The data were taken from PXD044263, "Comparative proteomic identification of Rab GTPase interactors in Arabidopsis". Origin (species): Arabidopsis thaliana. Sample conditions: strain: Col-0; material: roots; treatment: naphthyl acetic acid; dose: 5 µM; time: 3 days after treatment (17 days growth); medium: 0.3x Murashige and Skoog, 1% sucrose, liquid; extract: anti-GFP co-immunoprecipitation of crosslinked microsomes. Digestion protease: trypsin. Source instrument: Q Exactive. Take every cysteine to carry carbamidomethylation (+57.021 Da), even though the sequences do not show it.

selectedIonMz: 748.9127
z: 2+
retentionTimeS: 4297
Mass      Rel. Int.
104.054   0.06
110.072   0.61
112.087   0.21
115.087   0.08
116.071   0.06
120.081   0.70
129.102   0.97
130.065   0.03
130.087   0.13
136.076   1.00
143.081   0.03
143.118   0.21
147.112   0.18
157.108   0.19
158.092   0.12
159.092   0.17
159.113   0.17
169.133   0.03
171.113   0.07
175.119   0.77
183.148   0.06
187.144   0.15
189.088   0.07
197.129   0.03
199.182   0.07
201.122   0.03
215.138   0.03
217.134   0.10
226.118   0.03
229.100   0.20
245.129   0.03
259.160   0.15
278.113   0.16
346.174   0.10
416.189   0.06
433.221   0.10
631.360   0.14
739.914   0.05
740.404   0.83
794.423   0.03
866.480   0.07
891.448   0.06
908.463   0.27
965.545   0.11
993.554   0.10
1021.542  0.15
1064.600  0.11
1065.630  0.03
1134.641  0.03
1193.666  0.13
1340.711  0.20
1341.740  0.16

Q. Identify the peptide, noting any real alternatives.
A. RFEVVYNLLSTR - 99%

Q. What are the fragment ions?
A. 112.09 is immonium R-NH3, 120.08 is immonium F, 136.08 is immonium Y, 157.11 is y1-H2O, 158.09 is y1-NH3, 175.12 is y1, 189.09 is internal ST, 201.12 is internal LS, 278.11 is internal YN, 346.17 is y3-NH3, 416.19 is b3-NH3, 433.22 is b3, 631.36 is b5, 739.91 is precursor-H2O^2, 740.40 is precursor-NH3^2, 794.42 is b6, 866.48 is y7, 891.45 is b7-NH3, 908.46 is b7, 965.55 is y8, 993.55 is a8, 1021.54 is b8, 1064.60 is y9, 1134.64 is b9, 1193.67 is y10, 1340.71 is y11

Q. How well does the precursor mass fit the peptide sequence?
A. Calc. m/z 748.9146, error -2.6 ppm.

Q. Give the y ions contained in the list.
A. y1, y7, y8, y9, y10 and y11.